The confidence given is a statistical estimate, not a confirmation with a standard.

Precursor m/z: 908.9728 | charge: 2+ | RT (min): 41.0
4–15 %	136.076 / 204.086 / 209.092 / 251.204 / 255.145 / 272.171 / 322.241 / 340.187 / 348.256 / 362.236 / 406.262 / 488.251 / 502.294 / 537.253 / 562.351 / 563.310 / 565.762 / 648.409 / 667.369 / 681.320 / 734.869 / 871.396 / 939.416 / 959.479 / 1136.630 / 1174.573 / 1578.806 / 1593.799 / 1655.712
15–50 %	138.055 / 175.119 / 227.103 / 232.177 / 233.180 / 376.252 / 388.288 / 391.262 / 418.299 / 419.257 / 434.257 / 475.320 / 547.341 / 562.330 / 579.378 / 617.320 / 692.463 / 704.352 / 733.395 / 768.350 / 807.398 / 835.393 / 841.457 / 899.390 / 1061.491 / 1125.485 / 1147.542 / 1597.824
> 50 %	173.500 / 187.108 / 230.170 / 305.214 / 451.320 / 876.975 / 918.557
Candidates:
* [TMTpro]-NM[Oxidation]DSMPELQK[TMTpro] (confident, 99%)
Modifications: a TMTpro tag on the N-terminus, oxidation on M2 and a TMTpro tag on K10
Elemental formula: C64[13C]14H131N15[15N]4O25S2
Monoisotopic mass: 1815.9356 Da
Precursor mass error: -2.5 ppm
Cleavages seen: 7 of 9
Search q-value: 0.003
Stretches of unproven order: M2-D3, P6-E7
Assigned peaks: cleaved tag (305.21), int PEL (340.19), a1 (391.26), b1 (419.26), y1 (451.32), b2-CH4SO (502.29), y2-NH3 (562.35), y2 (579.38), b3-CH4SO (617.32), b3 (681.32), y3 (692.46), b4-CH4SO (704.35), b4 (768.35), b5-CH4SO (835.39), a5 (871.40), p-CH4SO++ (876.98), b5 (899.39), y5 (918.56), b7-CH4SO (1061.49), b7 (1125.49), y7 (1136.63), b8-CH4SO (1174.57)

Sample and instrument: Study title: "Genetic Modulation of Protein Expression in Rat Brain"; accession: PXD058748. Species of origin: Rattus norvegicus. Sample details: material: whole brain. Enzyme used for proteolysis: trypsin. Fragmentation by HCD; spectra measured on Orbitrap Fusion.